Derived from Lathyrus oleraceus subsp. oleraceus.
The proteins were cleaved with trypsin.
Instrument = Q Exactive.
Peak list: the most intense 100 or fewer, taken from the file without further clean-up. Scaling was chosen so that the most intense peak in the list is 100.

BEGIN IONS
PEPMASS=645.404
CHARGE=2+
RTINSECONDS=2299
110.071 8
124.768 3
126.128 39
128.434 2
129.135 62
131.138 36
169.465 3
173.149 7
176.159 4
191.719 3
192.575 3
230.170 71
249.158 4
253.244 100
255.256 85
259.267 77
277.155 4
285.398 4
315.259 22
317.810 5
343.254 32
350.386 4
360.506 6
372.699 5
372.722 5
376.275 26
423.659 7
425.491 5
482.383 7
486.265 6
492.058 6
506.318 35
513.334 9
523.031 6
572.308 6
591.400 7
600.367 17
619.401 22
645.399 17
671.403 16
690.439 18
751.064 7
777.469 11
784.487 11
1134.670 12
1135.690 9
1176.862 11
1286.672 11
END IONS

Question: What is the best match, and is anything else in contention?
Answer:
1. (tmt)-LYLASHK(tmt) | 99%

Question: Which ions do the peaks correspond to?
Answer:
m/z 230.170: whole tag
m/z 129.135: reporter ion
m/z 126.128: reporter ion
m/z 131.138: reporter ion
m/z 506.318: b2
m/z 343.254: b1
m/z 376.275: y1
m/z 619.401: b3
m/z 315.259: a1
m/z 690.439: b4
m/z 645.399: precursor 2+
m/z 600.367: y3
m/z 671.403: y4
m/z 784.487: y5
m/z 777.469: b5
m/z 513.334: y2
m/z 110.071: Imm-H
m/z 591.400: a3

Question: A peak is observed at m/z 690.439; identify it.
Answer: Identity of m/z 690.439: b4 - the first 4 residues (LYLA), charge 1+.